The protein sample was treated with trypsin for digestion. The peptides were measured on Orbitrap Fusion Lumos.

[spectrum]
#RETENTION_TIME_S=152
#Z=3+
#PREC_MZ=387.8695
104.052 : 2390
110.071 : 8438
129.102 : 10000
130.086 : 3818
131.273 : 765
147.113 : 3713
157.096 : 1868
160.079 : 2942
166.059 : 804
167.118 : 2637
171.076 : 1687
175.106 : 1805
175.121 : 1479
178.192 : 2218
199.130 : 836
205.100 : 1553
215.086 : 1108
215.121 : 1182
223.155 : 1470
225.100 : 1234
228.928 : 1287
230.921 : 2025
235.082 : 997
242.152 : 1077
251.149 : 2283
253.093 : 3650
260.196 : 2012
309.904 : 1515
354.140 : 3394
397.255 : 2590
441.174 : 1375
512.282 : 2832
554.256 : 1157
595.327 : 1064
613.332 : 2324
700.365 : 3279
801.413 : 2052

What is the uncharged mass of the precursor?
Applying (m/z − 1.00728) × 3 yields 1160.587 Da.

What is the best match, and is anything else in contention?
KMTTSTDHLK (prob. 0.99)

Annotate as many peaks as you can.
- 129.102: y1-H2O
- 110.071: imm(H)
- 130.086: y1-NH3
- 147.113: y1
- 253.093: internal DH
- 354.140: internal TDH
- 700.365: y6
- 512.282: y4
- 397.255: y3
- 104.052: imm(M)
- 613.332: y5
- 251.149: internal HL
- 801.413: y7
- 260.196: y2
- 223.155: internal HL-CO
- 441.174: internal STDH
- 225.100: internal DH-CO
- 199.130: y3++

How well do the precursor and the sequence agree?
The expected m/z is 387.8693, making the error +0.6 ppm.